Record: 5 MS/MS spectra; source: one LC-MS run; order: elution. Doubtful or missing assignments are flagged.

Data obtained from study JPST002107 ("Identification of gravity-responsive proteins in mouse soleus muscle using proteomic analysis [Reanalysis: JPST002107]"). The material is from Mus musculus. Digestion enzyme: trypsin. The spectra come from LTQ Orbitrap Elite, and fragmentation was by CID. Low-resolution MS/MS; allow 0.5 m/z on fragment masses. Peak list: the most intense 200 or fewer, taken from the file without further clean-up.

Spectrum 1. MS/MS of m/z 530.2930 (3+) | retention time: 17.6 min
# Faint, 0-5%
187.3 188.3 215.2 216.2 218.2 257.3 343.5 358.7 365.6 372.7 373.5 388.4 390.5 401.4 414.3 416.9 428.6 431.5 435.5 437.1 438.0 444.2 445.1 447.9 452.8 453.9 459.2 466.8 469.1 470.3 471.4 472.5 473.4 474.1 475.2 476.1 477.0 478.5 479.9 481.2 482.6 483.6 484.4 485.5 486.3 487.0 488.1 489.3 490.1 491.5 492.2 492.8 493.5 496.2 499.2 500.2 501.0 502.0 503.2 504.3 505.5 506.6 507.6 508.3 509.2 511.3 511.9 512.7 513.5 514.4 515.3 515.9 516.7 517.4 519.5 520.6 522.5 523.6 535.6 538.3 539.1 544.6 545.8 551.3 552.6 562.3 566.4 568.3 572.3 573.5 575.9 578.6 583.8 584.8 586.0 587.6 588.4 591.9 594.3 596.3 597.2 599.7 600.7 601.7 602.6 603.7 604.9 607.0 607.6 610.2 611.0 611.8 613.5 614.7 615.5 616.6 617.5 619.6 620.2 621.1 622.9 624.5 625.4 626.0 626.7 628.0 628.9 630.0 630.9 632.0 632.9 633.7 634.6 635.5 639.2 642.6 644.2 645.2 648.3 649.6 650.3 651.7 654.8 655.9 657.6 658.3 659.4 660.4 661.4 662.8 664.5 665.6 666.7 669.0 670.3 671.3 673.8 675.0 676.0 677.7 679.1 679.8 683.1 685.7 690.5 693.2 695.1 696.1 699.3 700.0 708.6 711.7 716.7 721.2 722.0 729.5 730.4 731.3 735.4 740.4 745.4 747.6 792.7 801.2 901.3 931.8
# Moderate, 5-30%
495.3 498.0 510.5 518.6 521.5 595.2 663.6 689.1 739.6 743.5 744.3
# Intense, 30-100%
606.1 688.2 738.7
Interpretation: ITGEITTKQEQK(cam)R [possible] / ITGEITTKQE(cam)QKR [unlikely]
Localization is not certain.
Fragment annotation for the first candidate:
| m/z | ion |
|---|---|
| 187.3 | a2 |
| 215.2 | b2 |
| 514.4 | b5 |
| 595.2 | y9(2+) |
| 659.4 | y10(2+) |
| 688.2 | y11(2+) |
| 738.7 | y12(2+) |

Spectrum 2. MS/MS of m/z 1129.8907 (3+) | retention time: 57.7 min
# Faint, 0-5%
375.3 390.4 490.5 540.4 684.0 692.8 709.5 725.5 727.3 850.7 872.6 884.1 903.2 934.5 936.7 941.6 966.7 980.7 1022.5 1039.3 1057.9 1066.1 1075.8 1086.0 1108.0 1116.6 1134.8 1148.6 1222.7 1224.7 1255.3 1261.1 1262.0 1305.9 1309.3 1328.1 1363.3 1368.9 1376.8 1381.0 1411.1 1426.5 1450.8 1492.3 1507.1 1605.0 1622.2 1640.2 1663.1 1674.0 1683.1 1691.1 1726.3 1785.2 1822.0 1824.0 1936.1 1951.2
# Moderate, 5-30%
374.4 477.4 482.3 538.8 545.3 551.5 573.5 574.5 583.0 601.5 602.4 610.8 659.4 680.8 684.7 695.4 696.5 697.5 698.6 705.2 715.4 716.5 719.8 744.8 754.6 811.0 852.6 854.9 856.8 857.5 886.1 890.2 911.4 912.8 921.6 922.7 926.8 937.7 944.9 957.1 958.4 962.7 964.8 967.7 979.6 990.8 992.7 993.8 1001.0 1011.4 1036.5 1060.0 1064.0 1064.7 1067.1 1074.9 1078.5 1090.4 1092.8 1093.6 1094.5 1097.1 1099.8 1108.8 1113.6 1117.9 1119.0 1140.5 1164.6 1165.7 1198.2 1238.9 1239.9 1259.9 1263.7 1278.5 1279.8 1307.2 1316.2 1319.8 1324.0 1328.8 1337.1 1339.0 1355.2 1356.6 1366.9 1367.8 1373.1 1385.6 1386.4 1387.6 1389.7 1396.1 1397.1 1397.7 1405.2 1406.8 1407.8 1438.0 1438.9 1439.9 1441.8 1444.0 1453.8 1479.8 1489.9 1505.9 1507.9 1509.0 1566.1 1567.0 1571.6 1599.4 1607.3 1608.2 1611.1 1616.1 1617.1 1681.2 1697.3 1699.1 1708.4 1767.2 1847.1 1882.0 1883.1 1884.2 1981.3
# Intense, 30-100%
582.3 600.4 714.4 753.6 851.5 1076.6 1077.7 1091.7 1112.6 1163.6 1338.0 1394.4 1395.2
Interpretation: RLLGPQNAAAVFQAQNSDVQDSPQHNPEQAR at M+1 [possible] / RLLGPQNAAAVFQ(deam)AQNSDVQDSPQHNPEQAR [unlikely] / RLLGPQNAAAVFQAQ(deam)NSDVQDSPQHNPEQAR [unlikely]
Fragment annotation for the first candidate:
| m/z | ion |
|---|---|
| 374.4 | y3 |
| 582.3 | y10(2+) or y5-18 |
| 600.4 | y5 |
| 601.5 | y5 isotope |
| 714.4 | y6 |
| 715.4 | y6 isotope |
| 753.6 | y13(2+) |
| 851.5 | y7 |
| 852.6 | y7 isotope |
| 911.4 | y16(2+) |
| 921.6 | b9 |
| 922.7 | b9 isotope |
| 992.7 | b10 |
| 1011.4 | y18(2+) |
| 1076.6 | y9 |
| 1077.7 | y9 isotope |
| 1091.7 | b11 |
| 1092.8 | b11 isotope |
| 1112.6 | b21(2+) |
| 1148.6 | y20(2+) |
| 1163.6 | y10 |
| 1164.6 | y10 isotope |
| 1198.2 | y21(2+) |
| 1278.5 | y11 |
| 1337.1 | b25(2+) |
| 1366.9 | b13 |
| 1394.4 | b26(2+) |
| 1406.8 | y12 |
| 1407.8 | y12 isotope |
| 1571.6 | b29(2+) |
| 1882.0 | b18 |
| 1883.1 | b18 isotope |

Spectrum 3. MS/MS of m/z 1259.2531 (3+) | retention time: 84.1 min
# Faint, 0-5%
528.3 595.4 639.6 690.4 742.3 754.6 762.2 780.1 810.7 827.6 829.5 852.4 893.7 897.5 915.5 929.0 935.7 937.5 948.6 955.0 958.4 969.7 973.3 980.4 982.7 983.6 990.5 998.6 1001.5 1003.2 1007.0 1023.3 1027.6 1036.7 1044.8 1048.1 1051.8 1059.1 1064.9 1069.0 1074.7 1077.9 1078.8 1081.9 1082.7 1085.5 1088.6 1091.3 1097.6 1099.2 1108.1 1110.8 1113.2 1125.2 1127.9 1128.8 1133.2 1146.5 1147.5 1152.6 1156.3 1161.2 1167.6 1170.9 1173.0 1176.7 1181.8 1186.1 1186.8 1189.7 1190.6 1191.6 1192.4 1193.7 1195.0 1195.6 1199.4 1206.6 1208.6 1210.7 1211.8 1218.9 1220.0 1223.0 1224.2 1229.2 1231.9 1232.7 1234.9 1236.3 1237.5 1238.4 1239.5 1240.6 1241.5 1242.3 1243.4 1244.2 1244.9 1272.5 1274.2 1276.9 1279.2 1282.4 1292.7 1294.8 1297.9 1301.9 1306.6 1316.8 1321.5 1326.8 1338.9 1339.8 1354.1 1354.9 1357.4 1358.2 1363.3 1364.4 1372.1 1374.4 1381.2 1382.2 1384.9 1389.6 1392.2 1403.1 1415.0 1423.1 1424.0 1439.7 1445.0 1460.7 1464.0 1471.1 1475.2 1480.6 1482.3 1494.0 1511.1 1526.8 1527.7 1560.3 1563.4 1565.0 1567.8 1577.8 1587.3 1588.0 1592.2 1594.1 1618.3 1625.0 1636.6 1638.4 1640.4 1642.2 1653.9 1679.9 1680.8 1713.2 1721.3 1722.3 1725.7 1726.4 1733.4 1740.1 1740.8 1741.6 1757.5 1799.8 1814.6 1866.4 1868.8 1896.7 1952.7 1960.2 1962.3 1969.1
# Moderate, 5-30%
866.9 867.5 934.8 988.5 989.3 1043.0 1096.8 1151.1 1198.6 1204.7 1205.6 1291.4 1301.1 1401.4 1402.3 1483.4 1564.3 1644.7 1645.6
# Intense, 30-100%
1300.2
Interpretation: GRDGVDGPM(ox)GPPGPPGSPGPPGSPAPPGLTGN(deam)FAAQYSDK at M+2 [unlikely]
Fragment annotation:
| m/z | ion |
|---|---|
| 528.3 | b11(2+) |
| 988.5 | y20(2+) |
| 1152.6 | b12 |
| 1234.9 | y26(2+) |
| 1460.7 | b16 |
| 1644.7 | b18 |
| 1645.6 | y35(2+) |

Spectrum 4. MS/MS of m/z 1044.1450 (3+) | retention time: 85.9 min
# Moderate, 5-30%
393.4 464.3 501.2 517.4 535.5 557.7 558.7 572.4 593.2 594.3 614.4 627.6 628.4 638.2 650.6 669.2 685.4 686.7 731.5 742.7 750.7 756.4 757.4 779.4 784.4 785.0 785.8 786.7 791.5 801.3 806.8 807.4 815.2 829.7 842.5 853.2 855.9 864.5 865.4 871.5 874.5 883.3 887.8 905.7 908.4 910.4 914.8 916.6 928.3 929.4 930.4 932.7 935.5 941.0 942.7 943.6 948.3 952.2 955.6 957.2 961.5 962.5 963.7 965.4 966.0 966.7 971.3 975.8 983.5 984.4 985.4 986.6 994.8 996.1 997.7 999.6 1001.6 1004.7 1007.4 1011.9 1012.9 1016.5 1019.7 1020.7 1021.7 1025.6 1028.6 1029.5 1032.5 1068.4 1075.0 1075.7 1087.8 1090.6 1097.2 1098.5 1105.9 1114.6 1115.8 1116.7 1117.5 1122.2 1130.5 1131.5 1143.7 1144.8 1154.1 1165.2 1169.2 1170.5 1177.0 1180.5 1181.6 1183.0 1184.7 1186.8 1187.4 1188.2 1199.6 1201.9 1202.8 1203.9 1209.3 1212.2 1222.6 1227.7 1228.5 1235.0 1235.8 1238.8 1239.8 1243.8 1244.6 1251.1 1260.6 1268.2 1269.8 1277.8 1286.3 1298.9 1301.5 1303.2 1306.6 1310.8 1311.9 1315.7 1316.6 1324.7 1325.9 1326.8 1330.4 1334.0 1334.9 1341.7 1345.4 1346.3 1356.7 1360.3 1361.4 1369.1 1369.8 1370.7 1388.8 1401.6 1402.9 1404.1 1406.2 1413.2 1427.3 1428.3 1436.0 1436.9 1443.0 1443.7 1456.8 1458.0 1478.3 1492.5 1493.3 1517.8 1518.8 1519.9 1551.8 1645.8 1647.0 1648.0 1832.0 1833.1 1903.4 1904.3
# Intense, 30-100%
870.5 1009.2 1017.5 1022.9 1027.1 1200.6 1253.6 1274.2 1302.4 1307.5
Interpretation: (cam)-MKEEEVEALLAGQEDSNGC(cam)INYEAFVK [unlikely] / MK(cam)EEEVEALLAGQEDSNGC(cam)INYEAFVK [unlikely] / M(cam)KEEEVEALLAGQEDSNGC(cam)INYEAFVK [unlikely]
Localization is not certain.
Fragment annotation for the first candidate:
| m/z | ion |
|---|---|
| 393.4 | y3 |
| 464.3 | y4 |
| 593.2 | y5 |
| 594.3 | y5 isotope |
| 756.4 | y6 |
| 757.4 | y6 isotope |
| 870.5 | y7 |
| 871.5 | y7 isotope |
| 966.0 | b17(2+) |
| 983.5 | y8 |
| 984.4 | y8 isotope |
| 1098.5 | b9-18 |
| 1143.7 | y9 |
| 1144.8 | y9 isotope |
| 1188.2 | b21(2+) |
| 1200.6 | y10 |
| 1269.8 | b22(2+) or y23-18(2+) |
| 1369.8 | b24(2+) |
| 1401.6 | y12 |
| 1645.8 | y14 |
| 1647.0 | y14 isotope |

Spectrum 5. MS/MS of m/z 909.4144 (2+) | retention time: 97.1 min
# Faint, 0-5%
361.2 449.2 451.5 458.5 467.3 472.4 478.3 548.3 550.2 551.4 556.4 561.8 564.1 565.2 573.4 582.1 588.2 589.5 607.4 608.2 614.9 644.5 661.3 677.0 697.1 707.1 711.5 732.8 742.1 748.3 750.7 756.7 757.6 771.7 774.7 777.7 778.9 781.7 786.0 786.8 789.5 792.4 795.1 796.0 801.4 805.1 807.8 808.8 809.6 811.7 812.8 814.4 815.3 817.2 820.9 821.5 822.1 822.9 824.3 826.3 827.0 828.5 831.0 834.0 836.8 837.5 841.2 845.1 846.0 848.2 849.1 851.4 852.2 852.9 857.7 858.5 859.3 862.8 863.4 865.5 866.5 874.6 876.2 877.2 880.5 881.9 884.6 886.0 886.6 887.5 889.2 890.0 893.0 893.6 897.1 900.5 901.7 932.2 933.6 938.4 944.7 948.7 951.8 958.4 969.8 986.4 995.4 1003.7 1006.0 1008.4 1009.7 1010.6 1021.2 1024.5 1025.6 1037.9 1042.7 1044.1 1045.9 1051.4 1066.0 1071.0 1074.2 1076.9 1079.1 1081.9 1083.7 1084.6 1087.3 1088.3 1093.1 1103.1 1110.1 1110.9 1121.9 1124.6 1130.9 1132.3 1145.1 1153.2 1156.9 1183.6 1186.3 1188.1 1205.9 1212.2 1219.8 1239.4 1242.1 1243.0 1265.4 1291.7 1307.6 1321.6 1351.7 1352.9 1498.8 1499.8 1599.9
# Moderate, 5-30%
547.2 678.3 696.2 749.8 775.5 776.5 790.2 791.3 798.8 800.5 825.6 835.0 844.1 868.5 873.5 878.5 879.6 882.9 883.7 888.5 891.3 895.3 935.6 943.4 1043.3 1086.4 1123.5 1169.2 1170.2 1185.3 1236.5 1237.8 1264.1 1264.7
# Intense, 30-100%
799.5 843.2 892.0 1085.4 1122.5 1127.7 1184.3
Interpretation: (carb)-AISEELDHALNDM(ox)TSI [probable]
Modified residues: carbamylation on the N-terminus and oxidation on M13; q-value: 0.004
Fragment annotation:
| m/z | ion |
|---|---|
| 582.1 | y5 |
| 678.3 | y6-18 |
| 696.2 | y6 |
| 697.1 | y6 isotope |
| 835.0 | b15-18(2+) |
| 938.4 | b8 |
| 1122.5 | b10 |
| 1123.5 | b10 isotope |
| 1236.5 | b11 |
| 1351.7 | b12 |
| 1352.9 | b12 isotope |